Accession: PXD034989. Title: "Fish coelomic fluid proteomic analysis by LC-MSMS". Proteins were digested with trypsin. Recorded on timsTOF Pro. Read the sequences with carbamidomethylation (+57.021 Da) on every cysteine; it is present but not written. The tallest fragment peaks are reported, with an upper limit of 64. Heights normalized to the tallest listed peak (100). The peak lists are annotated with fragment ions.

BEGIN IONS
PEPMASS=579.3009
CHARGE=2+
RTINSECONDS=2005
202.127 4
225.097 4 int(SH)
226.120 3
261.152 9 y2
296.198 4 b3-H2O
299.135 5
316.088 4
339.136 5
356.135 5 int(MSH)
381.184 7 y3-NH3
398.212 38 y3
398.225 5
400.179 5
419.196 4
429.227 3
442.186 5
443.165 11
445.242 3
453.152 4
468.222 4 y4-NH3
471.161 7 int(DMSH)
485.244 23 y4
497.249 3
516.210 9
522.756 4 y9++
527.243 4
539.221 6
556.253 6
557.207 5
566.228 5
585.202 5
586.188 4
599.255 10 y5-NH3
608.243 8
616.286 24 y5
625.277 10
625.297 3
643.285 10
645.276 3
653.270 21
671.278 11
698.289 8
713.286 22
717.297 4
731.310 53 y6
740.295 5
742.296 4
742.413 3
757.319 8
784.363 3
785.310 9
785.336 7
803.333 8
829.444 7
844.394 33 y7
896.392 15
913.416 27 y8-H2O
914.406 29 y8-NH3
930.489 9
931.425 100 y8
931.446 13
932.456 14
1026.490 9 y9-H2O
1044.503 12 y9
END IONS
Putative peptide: LLSLDMSHNK
Estimated probability: 0.99
PTMs: none
Elemental formula: C49H84N14O16S
Matched intensity: 56%
Bonds covered: 8 of 9
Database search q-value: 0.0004
Measured neutral mass: 1156.587 Da